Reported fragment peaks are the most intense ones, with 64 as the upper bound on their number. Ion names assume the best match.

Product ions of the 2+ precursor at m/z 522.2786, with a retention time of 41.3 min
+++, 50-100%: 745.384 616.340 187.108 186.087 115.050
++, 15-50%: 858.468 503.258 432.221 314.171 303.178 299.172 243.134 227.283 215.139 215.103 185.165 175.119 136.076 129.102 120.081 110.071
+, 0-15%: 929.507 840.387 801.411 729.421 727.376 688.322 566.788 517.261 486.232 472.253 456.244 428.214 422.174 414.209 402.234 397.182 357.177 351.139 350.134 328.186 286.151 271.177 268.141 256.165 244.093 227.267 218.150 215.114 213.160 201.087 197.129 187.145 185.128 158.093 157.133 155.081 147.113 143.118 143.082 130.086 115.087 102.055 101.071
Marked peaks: 175.119 -> y1 +R, 303.178 -> y2 +Q, 432.221 -> y3 +E, 503.258 -> y4 +A, 616.340 -> y5 +L, 745.384 -> y6 +E, 858.468 -> y7 +L, 929.507 -> y8 +A, 115.050 -> b1 +[Carbamyl]-A, 186.087 -> b2 +A, 299.172 -> b3 +L, 428.214 -> b4 +E, 286.151 -> y2-NH3, 414.209 -> y3-H2O, 486.232 -> y4-NH3, 727.376 -> y6-H2O, 158.093 -> a2, 271.177 -> a3, 157.133 -> internal AL-CO, 185.128 -> internal AL, 201.087 -> internal AE, 215.139 -> internal LE-CO, 243.134 -> internal LE, 314.171 -> internal ALE, 101.071 -> imm. Q, 102.055 -> imm. E
Candidates, best first:
1. [Carbamyl]-AALELAEQR	highly likely
Molecular formula: C43H74N14O16 | Matched intensity: 61% | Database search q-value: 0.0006 | Residues whose order the peaks leave open: none

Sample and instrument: Proteolysis was carried out with trypsin. The technique used to fragment the peptides was HCD.